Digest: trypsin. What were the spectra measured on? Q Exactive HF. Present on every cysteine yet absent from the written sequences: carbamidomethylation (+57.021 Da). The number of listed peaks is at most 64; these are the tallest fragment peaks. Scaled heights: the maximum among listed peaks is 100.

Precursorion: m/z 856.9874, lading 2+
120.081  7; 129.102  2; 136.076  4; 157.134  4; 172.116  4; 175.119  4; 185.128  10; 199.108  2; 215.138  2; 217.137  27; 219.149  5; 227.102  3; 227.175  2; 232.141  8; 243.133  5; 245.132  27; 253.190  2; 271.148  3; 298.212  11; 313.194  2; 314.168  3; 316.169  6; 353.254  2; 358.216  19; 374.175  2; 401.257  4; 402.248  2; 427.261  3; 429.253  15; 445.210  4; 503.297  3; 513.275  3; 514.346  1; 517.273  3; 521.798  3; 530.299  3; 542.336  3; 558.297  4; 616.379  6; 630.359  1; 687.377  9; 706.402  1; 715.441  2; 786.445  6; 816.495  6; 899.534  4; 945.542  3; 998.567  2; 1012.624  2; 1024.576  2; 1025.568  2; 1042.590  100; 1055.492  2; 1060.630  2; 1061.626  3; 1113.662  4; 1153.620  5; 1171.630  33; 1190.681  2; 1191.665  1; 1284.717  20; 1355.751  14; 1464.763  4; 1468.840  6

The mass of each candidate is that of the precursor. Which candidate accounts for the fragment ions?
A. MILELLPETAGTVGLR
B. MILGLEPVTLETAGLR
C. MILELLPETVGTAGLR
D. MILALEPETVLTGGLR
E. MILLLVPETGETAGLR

D, peptide MILALEPETVLTGGLR. Ion types: b and y; matched: 5 for A, 5 for B, 5 for C, 17 for D and 5 for E.

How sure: almost certain
Interpreted peaks: int LA-CO (157.134), y1 (175.119), int LA (185.128), int EP-CO (199.108), int LT (215.138), a2 (217.137), int EP (227.102), int IL (227.175), int LE (243.133), b2 (245.132), int ILA (298.212), int ALE (314.168), b3 (358.216), a4 (401.257), y4 (402.248), b4 (429.253), y5 (503.297), a5 (514.346), y10^2 (521.798), b5 (542.336), y6 (616.379), y7 (715.441), y8 (816.495), y9 (945.542), y10-H2O (1024.576), y10-NH3 (1025.568), y10 (1042.590), y11-H2O (1153.620), y11 (1171.630), y12 (1284.717), y13 (1355.751), y14 (1468.840)